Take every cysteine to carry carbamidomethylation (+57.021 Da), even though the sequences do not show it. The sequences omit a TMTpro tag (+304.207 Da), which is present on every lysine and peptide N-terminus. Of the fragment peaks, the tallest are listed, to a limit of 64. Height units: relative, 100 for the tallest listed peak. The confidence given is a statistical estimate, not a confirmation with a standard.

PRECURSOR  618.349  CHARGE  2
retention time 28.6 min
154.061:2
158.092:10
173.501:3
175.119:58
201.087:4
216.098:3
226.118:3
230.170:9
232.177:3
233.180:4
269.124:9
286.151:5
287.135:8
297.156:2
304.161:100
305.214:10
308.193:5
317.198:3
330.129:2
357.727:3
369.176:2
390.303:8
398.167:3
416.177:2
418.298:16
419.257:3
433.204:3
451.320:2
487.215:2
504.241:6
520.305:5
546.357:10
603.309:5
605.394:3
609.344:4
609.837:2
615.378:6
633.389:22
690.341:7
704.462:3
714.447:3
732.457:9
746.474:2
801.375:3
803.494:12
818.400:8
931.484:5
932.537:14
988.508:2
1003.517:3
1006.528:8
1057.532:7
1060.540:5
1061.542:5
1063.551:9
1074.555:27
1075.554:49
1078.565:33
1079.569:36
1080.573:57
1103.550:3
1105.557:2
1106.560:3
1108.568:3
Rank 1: NTLLADER (98%)
Formula: C46[13C]7H91N13[15N]2O18 | Monoisotopic mass: 1234.6842 Da | Share of listed intensity explained: 39% | Backbone bonds with an ion: 6 of 7 | Neutral mass: 1234.683 Da | Residues whose order the peaks leave open: A5-D6
Explained peaks: 158.092 y1-NH3 | 175.119 y1 | 286.151 y2-H2O | 287.135 y2-NH3 | 304.161 y2 | 305.214 intact tag | 419.257 b1 | 520.305 b2 | 603.309 y5 | 605.394 a3 | 609.344 parent-H2O++ | 609.837 parent-NH3++ | 615.378 b3-H2O | 633.389 b3 | 746.474 b4 | 932.537 b6

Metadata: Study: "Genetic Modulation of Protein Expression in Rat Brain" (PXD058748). The sample was taken from Rattus norvegicus. Conditions of this sample: material: whole brain. Proteolysis: trypsin. Spectra were acquired by HCD fragmentation; the instrument was Orbitrap Fusion.